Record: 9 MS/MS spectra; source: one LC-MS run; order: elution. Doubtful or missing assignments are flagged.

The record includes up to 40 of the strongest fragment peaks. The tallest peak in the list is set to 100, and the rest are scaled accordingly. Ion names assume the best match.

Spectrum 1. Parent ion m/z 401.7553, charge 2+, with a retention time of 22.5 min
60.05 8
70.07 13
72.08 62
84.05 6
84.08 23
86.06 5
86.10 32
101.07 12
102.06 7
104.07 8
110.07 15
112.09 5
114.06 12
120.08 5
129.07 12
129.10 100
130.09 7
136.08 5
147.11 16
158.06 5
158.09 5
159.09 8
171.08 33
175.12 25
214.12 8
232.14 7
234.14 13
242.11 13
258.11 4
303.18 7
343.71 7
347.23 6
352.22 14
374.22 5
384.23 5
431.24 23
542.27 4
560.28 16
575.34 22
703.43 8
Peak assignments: 147.11 y1 +K | 234.14 y2 +S | 347.23 y3 +L | 575.34 y5 +DI | 703.43 y6 +K | 352.22 y6++ | 129.10 y1-H2O | 130.09 y1-NH3 | 343.71 y6-NH3++ | 60.05 immonium S | 72.08 immonium V | 84.08 immonium K-NH3 | 86.10 immonium L/I
Candidates, best first:
1) VKDILSK, 99%
Precursor neutral mass: 801.496 Da

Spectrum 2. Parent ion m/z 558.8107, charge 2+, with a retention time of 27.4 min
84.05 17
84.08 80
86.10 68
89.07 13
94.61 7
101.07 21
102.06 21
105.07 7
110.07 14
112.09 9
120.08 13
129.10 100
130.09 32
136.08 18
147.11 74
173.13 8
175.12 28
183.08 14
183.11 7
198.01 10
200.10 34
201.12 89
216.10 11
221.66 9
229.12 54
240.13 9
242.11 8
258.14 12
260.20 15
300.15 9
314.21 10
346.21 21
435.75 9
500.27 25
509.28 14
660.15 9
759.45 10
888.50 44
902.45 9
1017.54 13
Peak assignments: 147.11 y1 +K | 260.20 y2 +L | 759.45 y6 | 888.50 y7 +E | 1017.54 y8 +E | 509.28 y8++ | 229.12 b2 +VE | 129.10 y1-H2O | 130.09 y1-NH3 | 435.75 y7-H2O++ | 500.27 y8-H2O++ | 201.12 a2 | 240.13 internal EK-H2O | 258.14 internal EK | 84.05 immonium E-H2O | 84.08 immonium K-NH3 | 86.10 immonium L/I | 102.06 immonium E
Candidates, best first:
1) VEEEEKLLK, 99%
Precursor neutral mass: 1115.607 Da

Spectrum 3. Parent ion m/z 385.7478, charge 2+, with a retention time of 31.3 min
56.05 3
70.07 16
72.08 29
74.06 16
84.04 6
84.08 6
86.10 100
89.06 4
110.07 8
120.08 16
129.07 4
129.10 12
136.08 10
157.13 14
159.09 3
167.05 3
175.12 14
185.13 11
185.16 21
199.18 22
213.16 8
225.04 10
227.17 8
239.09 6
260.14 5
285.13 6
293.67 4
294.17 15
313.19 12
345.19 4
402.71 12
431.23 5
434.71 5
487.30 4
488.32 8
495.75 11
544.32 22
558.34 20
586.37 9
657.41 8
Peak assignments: 175.12 y1 +R | 586.37 y5 | 657.41 y6 +A | 185.13 b2 +LA | 157.13 a2 | 72.08 immonium V | 84.04 immonium Q-NH3 | 86.10 immonium L/I
Candidates, best first:
1) LAALVQR, 60%
Precursor neutral mass: 769.481 Da

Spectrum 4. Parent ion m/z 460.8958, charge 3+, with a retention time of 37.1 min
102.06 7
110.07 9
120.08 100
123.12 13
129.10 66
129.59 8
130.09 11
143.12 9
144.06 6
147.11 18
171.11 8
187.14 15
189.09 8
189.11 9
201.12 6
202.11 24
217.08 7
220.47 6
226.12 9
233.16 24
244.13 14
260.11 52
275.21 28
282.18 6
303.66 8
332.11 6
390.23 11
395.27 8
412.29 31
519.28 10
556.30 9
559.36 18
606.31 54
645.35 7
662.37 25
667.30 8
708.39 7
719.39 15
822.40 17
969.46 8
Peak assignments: 556.30 y4 | 233.16 a2 | 110.07 immonium H | 120.08 immonium F
Candidates, best first:
1) FISM(+15.99)TSAAPHFR, 60%
2) AGHNMRKYFEK, 5%
The fragments do not clearly separate these candidates.
Precursor neutral mass: 1379.666 Da
Likely interfering peptide: KAVLFCLSEDKK, charge 3, m/z 460.92; its peaks: 147.11 y1 | 275.21 y2 | 390.23 y3 | 412.29 b4 | 519.28 y4 | 559.36 b5 | 606.31 y5 | 662.37 b6 | 719.39 y6 | 822.40 y7

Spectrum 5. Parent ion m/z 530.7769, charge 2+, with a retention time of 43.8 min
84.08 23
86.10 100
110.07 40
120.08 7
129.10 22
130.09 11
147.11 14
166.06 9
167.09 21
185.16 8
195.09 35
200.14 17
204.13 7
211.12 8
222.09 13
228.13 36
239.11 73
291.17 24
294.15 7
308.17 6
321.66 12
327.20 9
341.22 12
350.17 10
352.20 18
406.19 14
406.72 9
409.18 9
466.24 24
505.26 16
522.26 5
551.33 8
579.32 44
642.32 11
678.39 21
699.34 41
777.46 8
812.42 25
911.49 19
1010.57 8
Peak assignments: 147.11 y1 +K | 129.10 y1-H2O | 130.09 y1-NH3 | 522.26 parent-NH3++ | 84.08 immonium K-NH3 | 86.10 immonium L/I
Candidates, best first:
1) VDCANGIGALK, 60%
Precursor neutral mass: 1059.539 Da

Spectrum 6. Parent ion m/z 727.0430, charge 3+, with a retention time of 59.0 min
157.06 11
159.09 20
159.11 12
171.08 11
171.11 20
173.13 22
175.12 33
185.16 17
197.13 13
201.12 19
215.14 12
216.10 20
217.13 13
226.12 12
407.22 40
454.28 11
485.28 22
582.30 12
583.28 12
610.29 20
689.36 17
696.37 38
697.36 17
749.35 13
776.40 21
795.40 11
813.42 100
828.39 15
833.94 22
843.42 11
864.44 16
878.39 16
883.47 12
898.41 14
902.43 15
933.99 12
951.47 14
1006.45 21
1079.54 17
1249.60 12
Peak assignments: 159.11 y3++ +LGK | 454.28 y4 +H | 813.42 y7 +PFD | 407.22 y7++ | 583.28 b5 | 696.37 b6 +I | 864.44 b8 +PA | 951.47 b9 +S | 1079.54 b10 +Q | 795.40 y7-H2O | 776.40 b7-NH3 | 582.30 b11-NH3++ | 1249.60 b12-H2O | 171.11 internal LG | 197.13 internal VP | 216.10 internal SQ | 610.29 internal PFDHL
Candidates, best first:
1) (-17.03)-QEVSRIPASQTSVPFDHLGK, 90%
Precursor neutral mass: 2178.107 Da

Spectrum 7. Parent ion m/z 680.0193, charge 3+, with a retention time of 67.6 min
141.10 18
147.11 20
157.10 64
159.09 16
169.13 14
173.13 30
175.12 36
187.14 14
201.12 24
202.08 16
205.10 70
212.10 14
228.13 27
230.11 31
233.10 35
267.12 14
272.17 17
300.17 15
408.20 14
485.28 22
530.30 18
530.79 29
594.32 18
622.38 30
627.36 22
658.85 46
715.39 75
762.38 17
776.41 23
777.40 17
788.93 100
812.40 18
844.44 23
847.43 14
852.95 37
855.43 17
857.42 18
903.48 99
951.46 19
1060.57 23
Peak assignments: 175.12 y1 +R | 530.30 y10++ | 594.32 y11++ +Q | 658.85 y12++ +E | 715.39 y13++ +L | 788.93 y14++ +F | 852.95 y15++ +Q | 903.48 y16++ +T | 233.10 b2 +TM | 844.44 y15-NH3++ | 205.10 a2 | 173.13 internal LS-CO | 201.12 internal LS | 212.10 internal TQ-H2O | 230.11 internal TQ
Candidates, best first:
1) TMTQFLEQGEATLSVARR, 90%
Precursor neutral mass: 2037.036 Da

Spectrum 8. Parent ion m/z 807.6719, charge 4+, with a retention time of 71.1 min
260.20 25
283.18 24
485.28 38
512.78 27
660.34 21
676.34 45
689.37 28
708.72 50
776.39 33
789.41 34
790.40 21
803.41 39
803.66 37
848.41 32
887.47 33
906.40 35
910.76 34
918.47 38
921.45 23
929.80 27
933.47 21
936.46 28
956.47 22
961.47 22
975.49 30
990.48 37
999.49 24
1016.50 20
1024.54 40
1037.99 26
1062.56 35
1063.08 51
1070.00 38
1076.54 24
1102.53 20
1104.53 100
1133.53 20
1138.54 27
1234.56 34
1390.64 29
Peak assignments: 260.20 y2 +IK | 887.47 y7 | 1024.54 y8 +H | 512.78 y8++ | 1062.56 y18++ | 708.72 y18+++ | 676.34 b5 | 789.41 b6 +L | 918.47 b7 +E | 975.49 b8 +G | 1104.53 b9 +E | 1076.54 a9 | 803.41 parent-NH3++++ | 283.18 internal PGK | 803.66 parent-NH3++++ 13C
Candidates, best first:
1) QRDYILEGEPGKVSNLQYLHSYLTYIK, 90%
Precursor neutral mass: 3226.658 Da

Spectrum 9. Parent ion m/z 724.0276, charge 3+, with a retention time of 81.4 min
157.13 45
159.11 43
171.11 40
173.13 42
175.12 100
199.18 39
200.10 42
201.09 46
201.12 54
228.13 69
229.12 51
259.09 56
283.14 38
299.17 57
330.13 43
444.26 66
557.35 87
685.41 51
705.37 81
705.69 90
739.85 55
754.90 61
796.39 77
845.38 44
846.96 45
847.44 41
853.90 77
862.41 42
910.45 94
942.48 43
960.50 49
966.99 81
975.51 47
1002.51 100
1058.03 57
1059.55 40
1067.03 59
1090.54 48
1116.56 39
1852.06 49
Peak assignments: 705.37 y12++ | 754.90 y13++ +V | 846.96 y15++ +AL | 975.51 y17-H2O++
Candidates, best first:
1) DSQM(+15.99)ALVESLEYVRGEISK, 60%
Precursor neutral mass: 2169.061 Da
Likely interfering peptide: KMALIQMGSVEEAVQALIDLHNHDLGENHHLR, charge 5, m/z 724.57; its peaks: 175.12 y1 | 444.26 b4 | 557.35 b5 | 685.41 b6 | 960.50 b9 | 1090.54 y9

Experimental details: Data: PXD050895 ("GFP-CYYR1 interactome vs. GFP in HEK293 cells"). The biological source of the sample is Homo sapiens. The sample: strain: HEK293; material: cell lysate; extract: GFP-Trap affinity pull-down. The protease used was trypsin. Instrument: Q Exactive HF-X; fragmentation: HCD.